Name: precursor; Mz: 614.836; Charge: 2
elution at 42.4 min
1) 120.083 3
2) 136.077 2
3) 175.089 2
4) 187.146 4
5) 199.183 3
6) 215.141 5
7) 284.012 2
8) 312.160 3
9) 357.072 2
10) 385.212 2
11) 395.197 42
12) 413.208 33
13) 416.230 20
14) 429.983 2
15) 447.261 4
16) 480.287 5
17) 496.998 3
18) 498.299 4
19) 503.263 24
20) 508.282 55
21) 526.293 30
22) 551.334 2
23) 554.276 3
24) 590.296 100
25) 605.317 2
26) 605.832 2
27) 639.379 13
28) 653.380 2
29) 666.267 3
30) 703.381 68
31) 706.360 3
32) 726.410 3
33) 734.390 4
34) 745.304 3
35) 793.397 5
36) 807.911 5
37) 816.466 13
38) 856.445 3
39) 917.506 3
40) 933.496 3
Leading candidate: (-17.03)-QSITLISSPSGR
Match confidence: 0.99
Lower-ranked matches: -
PTMs: cyclisation to pyroglutamate on the N-terminus | Share of listed intensity explained: 86% | From protein: Zinc finger SWIM domain-containing protein 7 (ZSWIM7, Q19AV6) | Organism: Homo sapiens | Order not shown by the fragments: Q1-I3, P9-R12
Annotated peaks: internal IT-CO at 187.15, internal IT at 215.14, b3 at 312.16, a4 at 385.21, b4-H2O at 395.20, b4 at 413.21, y4 at 416.23, a5 at 498.30, y5 at 503.26, b5-H2O at 508.28, b5 at 526.29, y6 at 590.30, parent-H2O(2+) at 605.83, b6 at 639.38, y7 at 703.38, b7 at 726.41, y8 at 816.47

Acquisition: Source organism: Homo sapiens. Proteolysis: trypsin. Which fragmentation method? HCD.